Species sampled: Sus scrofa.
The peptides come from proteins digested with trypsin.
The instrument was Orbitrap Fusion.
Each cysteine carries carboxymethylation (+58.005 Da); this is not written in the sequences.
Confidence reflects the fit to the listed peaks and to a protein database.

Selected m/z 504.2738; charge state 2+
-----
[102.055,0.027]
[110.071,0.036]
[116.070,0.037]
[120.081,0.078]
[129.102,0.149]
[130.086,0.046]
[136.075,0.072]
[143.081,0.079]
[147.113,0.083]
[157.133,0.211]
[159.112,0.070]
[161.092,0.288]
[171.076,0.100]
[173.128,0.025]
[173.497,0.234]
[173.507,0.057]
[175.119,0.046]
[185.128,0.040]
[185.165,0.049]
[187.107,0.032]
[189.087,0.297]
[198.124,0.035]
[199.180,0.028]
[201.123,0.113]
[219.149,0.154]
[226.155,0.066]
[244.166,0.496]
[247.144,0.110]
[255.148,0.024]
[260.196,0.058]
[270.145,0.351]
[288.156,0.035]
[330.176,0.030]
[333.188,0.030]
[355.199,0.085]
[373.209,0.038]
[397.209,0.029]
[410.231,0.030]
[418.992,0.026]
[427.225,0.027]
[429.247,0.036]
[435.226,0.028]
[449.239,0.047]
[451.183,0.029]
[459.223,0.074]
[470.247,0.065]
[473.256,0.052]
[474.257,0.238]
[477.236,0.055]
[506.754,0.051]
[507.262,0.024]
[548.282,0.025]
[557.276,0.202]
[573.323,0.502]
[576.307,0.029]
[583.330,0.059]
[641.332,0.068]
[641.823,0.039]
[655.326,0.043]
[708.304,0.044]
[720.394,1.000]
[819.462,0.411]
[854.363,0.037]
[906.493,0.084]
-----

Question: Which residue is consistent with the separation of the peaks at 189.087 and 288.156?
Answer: Difference 99.069, in line with valine (V) (residue mass 99.068).

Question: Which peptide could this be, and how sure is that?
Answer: TSVFVTEPK (confidence 0.99)

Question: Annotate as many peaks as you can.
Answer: 102.055 immonium E, 120.081 immonium F, 129.102 y_1-H2O, 130.086 y_1-NH3, 147.113 y_1, 159.112 int. SV-CO, 161.092 a_2, 171.076 b_2-H2O, 173.128 int. VT-CO, 187.107 int. SV, 189.087 b_2, 201.123 int. VT, 219.149 int. VF-CO, 226.155 y_2-H2O, 244.166 y_2, 247.144 int. VF, 270.145 b_3-H2O, 288.156 b_3, 355.199 y_3-H2O, 373.209 y_3, 410.231 y_7^2+, 435.226 b_4, 474.257 y_4, 477.236 int. FVTE, 573.323 y_5, 720.394 y_6, 819.462 y_7, 906.493 y_8

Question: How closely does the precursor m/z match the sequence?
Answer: The theoretical value, m/z 504.2740, yields a relative error of -0.5 ppm.

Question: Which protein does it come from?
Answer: Myosin heavy chain 8 (MYH8, A0A8W4FM10), residues 38 to 46.

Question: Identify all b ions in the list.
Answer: b2, b3 and b4.

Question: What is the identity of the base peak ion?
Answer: Identity of m/z 720.394: y_6 - the last 6 residues (FVTEPK), charge 1+.